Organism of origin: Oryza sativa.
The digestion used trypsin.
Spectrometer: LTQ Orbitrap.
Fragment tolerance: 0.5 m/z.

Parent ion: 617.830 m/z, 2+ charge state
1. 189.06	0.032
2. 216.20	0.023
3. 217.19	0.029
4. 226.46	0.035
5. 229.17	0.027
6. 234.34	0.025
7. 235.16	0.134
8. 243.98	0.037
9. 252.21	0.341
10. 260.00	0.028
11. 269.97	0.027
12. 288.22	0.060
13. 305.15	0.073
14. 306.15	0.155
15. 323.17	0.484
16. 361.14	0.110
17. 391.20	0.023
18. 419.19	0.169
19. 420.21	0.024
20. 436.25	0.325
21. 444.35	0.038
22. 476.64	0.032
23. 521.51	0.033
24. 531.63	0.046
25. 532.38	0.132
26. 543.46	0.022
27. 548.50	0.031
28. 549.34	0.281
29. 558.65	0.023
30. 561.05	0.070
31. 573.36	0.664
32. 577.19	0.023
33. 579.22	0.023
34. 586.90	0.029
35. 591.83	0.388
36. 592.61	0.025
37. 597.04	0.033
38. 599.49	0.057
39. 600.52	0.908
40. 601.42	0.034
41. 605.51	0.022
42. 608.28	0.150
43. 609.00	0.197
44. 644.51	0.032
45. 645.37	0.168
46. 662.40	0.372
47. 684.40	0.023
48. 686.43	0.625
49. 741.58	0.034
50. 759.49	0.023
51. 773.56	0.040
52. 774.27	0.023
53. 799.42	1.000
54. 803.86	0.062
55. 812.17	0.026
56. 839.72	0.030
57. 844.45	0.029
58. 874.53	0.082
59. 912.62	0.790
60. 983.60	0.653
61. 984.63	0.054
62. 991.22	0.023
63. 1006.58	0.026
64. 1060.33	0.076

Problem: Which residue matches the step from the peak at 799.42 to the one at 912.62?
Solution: With a residue mass of 113.08, leucine or isoleucine (L/I) matches the gap of 113.20.

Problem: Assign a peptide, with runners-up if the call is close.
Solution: NHAIILPDADR [99%]

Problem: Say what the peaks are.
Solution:
m/z 235.16: b(2)-NH3
m/z 252.21: b(2)
m/z 305.15: b(3)-H2O
m/z 306.15: b(3)-NH3
m/z 323.17: b(3)
m/z 361.14: y(3)
m/z 419.19: b(4)-NH3
m/z 420.21: b(4)-NH3 isotope
m/z 436.25: b(4)
m/z 532.38: b(5)-NH3
m/z 549.34: b(5)
m/z 573.36: y(5)
m/z 609.00: parent-H2O++
m/z 644.51: b(6)-H2O
m/z 645.37: b(6)-NH3
m/z 662.40: b(6)
m/z 686.43: y(6)
m/z 759.49: b(7)
m/z 799.42: y(7)
m/z 874.53: b(8)
m/z 912.62: y(8)
m/z 983.60: y(9)
m/z 984.63: y(9) isotope

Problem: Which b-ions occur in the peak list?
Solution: b2, b3, b4, b5, b6, b7 and b8.